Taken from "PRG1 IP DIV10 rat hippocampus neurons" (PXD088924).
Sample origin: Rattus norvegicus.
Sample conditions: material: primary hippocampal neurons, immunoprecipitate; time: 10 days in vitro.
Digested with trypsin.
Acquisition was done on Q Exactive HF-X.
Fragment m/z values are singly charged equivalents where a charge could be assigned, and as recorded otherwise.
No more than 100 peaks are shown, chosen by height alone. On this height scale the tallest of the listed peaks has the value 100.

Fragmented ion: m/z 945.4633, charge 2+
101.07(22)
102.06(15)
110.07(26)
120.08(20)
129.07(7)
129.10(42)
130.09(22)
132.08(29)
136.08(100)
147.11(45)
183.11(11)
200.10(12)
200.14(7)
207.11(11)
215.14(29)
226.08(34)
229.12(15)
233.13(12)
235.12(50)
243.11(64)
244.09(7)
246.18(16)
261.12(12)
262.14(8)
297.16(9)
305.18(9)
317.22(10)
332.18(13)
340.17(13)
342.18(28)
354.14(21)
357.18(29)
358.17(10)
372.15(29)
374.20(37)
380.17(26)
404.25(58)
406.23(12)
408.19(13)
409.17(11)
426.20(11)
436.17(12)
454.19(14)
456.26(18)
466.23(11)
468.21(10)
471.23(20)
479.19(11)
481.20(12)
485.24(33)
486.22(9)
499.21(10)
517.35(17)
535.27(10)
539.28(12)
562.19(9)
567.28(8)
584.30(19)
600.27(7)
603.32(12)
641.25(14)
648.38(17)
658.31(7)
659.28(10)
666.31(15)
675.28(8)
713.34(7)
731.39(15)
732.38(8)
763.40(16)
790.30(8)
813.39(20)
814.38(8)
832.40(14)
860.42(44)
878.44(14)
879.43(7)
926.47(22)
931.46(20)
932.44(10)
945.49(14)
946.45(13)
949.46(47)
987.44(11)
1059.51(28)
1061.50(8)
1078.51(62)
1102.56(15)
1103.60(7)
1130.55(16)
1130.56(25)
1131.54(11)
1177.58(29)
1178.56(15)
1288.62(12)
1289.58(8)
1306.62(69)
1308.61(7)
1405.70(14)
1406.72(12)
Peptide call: IENQVEVEADDMISAVK (0.99)
PTMs: none
Theoretical neutral mass: 1888.9088 Da
Precursor error: +1.7 ppm
Intensity explained: 43%
Bond coverage: 13 of 16
Precursor neutral mass: 1888.912 Da
Identified fragments: 147.11 is y1, 246.18 is y2, 317.22 is y3, 404.25 is y4, 648.38 is y6, 763.40 is y7, 878.44 is y8, 949.46 is y9, 1078.51 is y10, 1177.58 is y11, 1306.62 is y12, 1405.70 is y13, 357.18 is b3, 485.24 is b4, 584.30 is b5, 713.34 is b6, 129.10 is y1-H2O, 130.09 is y1-NH3, 860.42 is y8-H2O, 931.46 is y9-H2O, 932.44 is y9-NH3, 466.23 is y9-H2O^2, 1061.50 is y10-NH3, 1288.62 is y12-H2O, 1289.58 is y12-NH3, 468.21 is b4-NH3, 567.28 is b5-NH3, 215.14 is a2, 342.18 is int. NQV, 354.14 is int. ENQ-H2O, 372.15 is int. ENQ, 101.07 is Imm-Q, 102.06 is Imm-E, 1406.72 is y13+i